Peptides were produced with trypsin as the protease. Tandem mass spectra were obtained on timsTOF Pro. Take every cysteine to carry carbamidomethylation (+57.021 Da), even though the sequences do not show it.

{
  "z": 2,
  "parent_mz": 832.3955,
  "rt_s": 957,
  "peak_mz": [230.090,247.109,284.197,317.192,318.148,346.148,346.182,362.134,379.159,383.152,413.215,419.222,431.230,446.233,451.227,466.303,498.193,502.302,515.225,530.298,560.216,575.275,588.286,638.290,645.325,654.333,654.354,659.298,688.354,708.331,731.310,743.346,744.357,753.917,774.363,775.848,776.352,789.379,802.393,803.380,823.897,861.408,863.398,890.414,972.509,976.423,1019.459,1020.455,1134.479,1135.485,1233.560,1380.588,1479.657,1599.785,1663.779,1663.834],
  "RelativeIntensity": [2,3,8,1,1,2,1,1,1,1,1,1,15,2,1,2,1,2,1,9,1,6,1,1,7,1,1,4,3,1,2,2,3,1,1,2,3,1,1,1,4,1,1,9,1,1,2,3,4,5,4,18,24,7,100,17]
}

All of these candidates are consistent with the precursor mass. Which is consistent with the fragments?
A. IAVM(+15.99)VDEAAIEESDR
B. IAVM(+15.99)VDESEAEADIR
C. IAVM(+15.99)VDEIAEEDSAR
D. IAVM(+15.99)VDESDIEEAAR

IAVM(+15.99)VDESDIEEAAR, option D.

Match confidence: near certain
Annotated peaks:
- y3+, 317.192
- y4+, 446.233
- y5+, 575.275
- y6+, 688.354
- y7+, 803.380
- y8+, 890.414
- y9+, 1019.459
- y10+, 1134.479
- y11+, 1233.560
- y12+, 1380.588
- y13+, 1479.657
- y14++, 775.848
- b3+, 284.197
- b4+, 431.230
- b5+, 530.298
- b6+, 645.325
- b7+, 774.363
- b8+, 861.408
- b9+, 976.423
- b4-H2O+, 413.215
- b5-CH4SO+, 466.303
- a5+, 502.302
- precursor+, 1663.779
- VM(+15.99) internal, 247.109
- AVM(+15.99) internal, 318.148
- M(+15.99)VD internal, 362.134
- y14++ M+1, 776.352